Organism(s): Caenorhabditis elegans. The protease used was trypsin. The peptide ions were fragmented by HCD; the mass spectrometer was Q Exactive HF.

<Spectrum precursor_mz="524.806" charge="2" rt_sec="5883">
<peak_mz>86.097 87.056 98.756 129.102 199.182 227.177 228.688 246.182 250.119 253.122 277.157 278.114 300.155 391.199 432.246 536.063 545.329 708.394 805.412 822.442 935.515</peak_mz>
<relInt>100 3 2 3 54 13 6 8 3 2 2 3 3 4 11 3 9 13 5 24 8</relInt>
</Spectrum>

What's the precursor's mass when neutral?
1047.597 Da [(m/z − 1.00728) × 2].

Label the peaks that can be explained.
86.097 (imm(L/I)), 87.056 (imm(N)), 129.102 (y1-H2O), 199.182 (a2), 227.177 (b2), 246.182 (y2), 250.119 (int NY-CO), 277.157 (int YL), 278.114 (int NY), 300.155 (int LGE), 391.199 (int LNY), 432.246 (y4), 545.329 (y5), 708.394 (y6), 805.412 (y7-NH3), 822.442 (y7), 935.515 (y8)

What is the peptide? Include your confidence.
#1 LLNYLGEVK (prob. 99%)

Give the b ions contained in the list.
b2.

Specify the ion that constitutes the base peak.
m/z 86.097: imm(L/I), the immonium ion of leucine or isoleucine.